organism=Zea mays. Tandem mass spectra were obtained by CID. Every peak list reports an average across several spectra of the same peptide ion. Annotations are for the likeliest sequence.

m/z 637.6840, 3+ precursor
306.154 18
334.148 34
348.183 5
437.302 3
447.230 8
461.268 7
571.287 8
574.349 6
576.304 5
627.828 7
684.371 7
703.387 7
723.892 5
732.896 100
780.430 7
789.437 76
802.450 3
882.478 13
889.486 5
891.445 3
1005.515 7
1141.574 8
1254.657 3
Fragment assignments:
m/z 348.183: y(3) +NSK
m/z 461.268: y(4) +L
m/z 574.349: y(5) +L
m/z 703.387: y(6) +E
m/z 802.450: y(7) +V
m/z 889.486: y(8) +S
m/z 1141.574: y(10) +HD
m/z 571.287: y(10)^2
m/z 1254.657: y(11) +L
m/z 627.828: y(11)^2
m/z 684.371: y(12)^2 +L
m/z 732.896: y(13)^2 +P
m/z 789.437: y(14)^2 +L
m/z 882.478: y(15)^2 +W
m/z 334.148: b(2) +FW
m/z 447.230: b(3) +L
m/z 723.892: y(13)-H2O^2
m/z 780.430: y(14)-H2O^2
m/z 306.154: a(2)
m/z 437.302: internal LPLL
m/z 576.304: internal PLLHD
Likeliest peptide: FWLPLLHDSVELLNSK, high
Calculated monoisotopic mass: 1910.0302 Da | Matched intensity: 97% | Cleavages seen: 12 of 15 | Residues whose order the peaks leave open: H7-D8, N14-K16